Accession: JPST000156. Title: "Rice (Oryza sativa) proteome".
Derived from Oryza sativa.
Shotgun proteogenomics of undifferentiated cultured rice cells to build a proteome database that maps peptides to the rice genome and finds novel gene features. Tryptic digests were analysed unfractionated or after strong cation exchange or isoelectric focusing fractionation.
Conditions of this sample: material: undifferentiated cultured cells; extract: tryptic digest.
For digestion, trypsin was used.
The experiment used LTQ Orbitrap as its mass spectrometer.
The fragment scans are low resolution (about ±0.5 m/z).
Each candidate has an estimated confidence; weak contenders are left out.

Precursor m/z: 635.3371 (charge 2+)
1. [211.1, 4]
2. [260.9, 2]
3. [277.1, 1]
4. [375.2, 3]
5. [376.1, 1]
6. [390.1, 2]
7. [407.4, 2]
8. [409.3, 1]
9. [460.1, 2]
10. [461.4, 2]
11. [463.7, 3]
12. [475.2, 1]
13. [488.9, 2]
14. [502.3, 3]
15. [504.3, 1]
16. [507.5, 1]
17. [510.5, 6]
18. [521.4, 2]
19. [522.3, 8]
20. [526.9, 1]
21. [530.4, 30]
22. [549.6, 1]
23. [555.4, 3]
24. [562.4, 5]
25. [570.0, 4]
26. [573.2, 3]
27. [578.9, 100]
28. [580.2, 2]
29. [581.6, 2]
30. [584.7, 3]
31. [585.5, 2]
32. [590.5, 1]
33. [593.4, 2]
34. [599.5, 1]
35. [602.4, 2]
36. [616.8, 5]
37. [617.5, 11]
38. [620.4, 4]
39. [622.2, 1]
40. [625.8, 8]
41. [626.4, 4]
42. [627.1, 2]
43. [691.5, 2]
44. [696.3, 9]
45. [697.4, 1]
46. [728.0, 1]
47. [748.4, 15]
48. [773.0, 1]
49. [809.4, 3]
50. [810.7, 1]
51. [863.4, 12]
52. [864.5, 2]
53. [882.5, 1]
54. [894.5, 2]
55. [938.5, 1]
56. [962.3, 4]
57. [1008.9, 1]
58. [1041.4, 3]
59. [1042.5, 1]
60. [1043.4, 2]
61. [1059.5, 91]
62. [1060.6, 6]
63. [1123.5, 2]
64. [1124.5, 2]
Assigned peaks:
| m/z | ion |
|---|---|
| 578.9 | y11 2+ |
| 1059.5 | y10 |
| 530.4 | y10 2+ |
| 748.4 | y7 |
| 863.4 | y8 |
| 522.3 | b5 |
| 1060.6 | y10 isotope |
| 562.4 | y5 |
| 626.4 | p-H2O 2+ |
| 211.1 | b2 |
| 962.3 | y9 |
| 1123.5 | b11 |
| 407.4 | b4 |
| 1124.5 | b11 isotope |
Ranked matches:
1. LPPVDGESSLQK (prob. 99%)
Formula: C55H92N14O20 | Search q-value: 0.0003